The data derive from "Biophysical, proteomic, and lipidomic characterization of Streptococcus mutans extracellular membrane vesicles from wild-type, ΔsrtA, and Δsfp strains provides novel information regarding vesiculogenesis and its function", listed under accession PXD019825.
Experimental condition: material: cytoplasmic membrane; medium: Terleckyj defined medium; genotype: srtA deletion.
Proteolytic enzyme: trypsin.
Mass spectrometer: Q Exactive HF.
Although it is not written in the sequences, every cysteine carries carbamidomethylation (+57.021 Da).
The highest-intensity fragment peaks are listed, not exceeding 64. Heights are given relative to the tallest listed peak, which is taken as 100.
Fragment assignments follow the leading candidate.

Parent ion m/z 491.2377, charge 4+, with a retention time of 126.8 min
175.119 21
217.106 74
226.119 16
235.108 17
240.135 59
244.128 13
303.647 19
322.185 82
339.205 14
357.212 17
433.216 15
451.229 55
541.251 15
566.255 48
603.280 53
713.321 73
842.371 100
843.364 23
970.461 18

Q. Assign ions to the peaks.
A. 175.119 is y1 | 226.119 is y3^2+ | 244.128 is b2 | 322.185 is y2 | 339.205 is b3-H2O | 357.212 is b3 | 433.216 is y3-H2O | 451.229 is y3 | 541.251 is y8-H2O^2+ | 566.255 is y4 | 603.280 is b5 | 713.321 is y5 | 842.371 is y6 | 970.461 is y7

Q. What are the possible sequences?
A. DKLMDFLEKEFDEFR
P(correct): 99%